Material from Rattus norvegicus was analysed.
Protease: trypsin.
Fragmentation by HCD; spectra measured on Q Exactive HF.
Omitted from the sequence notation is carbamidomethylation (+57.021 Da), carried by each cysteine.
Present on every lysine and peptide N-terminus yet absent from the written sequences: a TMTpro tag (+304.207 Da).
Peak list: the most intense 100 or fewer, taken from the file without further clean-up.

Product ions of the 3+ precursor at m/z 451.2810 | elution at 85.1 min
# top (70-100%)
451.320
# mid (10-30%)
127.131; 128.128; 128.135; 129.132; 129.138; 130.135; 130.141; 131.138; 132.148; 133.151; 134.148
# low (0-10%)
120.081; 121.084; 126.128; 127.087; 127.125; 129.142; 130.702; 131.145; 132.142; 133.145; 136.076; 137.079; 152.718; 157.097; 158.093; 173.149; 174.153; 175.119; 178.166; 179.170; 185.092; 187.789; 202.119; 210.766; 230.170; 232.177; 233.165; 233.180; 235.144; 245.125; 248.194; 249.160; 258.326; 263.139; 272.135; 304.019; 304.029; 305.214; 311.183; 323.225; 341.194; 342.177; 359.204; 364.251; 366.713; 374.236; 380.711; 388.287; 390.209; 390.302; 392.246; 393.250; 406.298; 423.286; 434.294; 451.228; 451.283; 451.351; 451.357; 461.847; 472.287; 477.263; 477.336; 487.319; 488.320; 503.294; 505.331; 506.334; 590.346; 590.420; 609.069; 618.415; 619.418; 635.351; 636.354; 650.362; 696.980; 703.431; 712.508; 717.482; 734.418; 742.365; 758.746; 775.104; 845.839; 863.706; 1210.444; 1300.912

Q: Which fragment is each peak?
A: 175.119 -> y1+; 359.204 -> y3+; 472.287 -> y4+; 635.351 -> y5+; 734.418 -> y6+; 392.246 -> b1+; 505.331 -> b2+; 618.415 -> b3+; 717.482 -> b4+; 158.093 -> y1-NH3+; 245.125 -> y2-NH3+; 341.194 -> y3-H2O+; 342.177 -> y3-NH3+; 487.319 -> b2-H2O+; 364.251 -> a1+; 477.336 -> a2+; 590.420 -> a3+; 451.283 -> p+++; 136.076 -> imm. Y; 305.214 -> whole tag; 126.128 -> reporter; 127.125 -> reporter; 127.131 -> reporter; 128.128 -> reporter; 128.135 -> reporter; 129.132 -> reporter; 129.138 -> reporter; 129.142 -> reporter; 130.135 -> reporter; 130.141 -> reporter; 131.138 -> reporter; 131.145 -> reporter; 132.142 -> reporter; 132.148 -> reporter; 133.145 -> reporter; 133.151 -> reporter; 134.148 -> reporter; 137.079 -> imm. Y 13C; 393.250 -> b1+ 13C; 506.334 -> b2+ 13C; 619.418 -> b3+ 13C; 636.354 -> y5+ 13C

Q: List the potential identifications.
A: SLLVYIPSR
Reliability: 99%

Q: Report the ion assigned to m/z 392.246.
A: Ion: b1+. m/z: 392.246. Corresponds to the first residue (S), charge 1+.

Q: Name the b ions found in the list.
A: b1, b2, b3 and b4.

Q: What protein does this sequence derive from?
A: 1,4-alpha-glucan branching enzyme (Gbe1, A0A0G2JTB2), residues 707 to 715.